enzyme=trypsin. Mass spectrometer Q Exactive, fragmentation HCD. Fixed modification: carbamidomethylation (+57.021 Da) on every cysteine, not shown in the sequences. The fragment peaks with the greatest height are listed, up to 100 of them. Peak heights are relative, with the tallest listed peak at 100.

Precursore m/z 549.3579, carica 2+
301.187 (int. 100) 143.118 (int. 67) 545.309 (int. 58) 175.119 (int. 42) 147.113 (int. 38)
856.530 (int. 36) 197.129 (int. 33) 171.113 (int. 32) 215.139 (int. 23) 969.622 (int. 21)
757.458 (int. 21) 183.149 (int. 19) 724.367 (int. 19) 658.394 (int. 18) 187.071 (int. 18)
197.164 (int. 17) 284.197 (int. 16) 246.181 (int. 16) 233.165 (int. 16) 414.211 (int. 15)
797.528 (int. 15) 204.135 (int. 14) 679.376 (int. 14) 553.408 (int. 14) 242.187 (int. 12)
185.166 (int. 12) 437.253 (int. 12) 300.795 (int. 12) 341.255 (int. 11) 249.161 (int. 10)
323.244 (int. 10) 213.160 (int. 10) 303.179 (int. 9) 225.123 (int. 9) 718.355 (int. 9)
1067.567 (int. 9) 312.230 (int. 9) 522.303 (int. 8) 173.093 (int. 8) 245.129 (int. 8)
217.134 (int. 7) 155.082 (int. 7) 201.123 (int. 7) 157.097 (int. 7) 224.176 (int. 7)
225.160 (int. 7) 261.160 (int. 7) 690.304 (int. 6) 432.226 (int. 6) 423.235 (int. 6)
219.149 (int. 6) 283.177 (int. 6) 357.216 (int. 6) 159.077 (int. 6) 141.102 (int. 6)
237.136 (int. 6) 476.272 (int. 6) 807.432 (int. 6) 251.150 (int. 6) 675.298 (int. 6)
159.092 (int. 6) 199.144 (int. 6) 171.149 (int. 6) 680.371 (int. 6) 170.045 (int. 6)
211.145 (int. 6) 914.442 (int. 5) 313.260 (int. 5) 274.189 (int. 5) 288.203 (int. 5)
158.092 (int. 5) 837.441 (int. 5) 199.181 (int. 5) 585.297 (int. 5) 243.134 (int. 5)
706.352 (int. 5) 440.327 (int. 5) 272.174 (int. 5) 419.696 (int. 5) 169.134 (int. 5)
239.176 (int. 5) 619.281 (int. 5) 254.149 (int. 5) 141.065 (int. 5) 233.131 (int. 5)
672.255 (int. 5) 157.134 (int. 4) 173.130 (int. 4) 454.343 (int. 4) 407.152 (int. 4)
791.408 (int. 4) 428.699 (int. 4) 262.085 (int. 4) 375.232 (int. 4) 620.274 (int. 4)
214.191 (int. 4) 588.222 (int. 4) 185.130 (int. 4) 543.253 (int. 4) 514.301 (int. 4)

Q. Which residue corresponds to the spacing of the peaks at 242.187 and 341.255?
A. Peak-to-peak difference 99.068; matches valine (V), residue mass 99.068.

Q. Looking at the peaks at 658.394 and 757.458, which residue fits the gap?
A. The interval measures 99.064 and matches valine (V), residue mass 99.068.

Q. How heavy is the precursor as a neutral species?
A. It is 1096.701 Da, since (m/z − 1.00728) × 2 gives that value.

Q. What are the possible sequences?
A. KLVVLPFPGK - 0.99

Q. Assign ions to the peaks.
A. {"147.113": "y1", "204.135": "y2", "301.187": "y3", "545.309": "y5", "658.394": "y6", "757.458": "y7", "856.530": "y8", "969.622": "y9", "242.187": "b2", "341.255": "b3", "440.327": "b4", "553.408": "b5", "797.528": "b7", "283.177": "y3-18", "224.176": "b2-18", "225.160": "b2-17", "323.244": "b3-18", "214.191": "a2", "313.260": "a3", "312.230": "int. LVV"}
Further peaks fit a co-eluting peptide: ATIHVSDIQELYVR, 3+, precursor 548.63. Ions: b2 173.093, y1 175.119, y2 274.189, b4 423.235, y3 437.253, b5 522.303, y5 679.376, b7 724.367, y6 807.432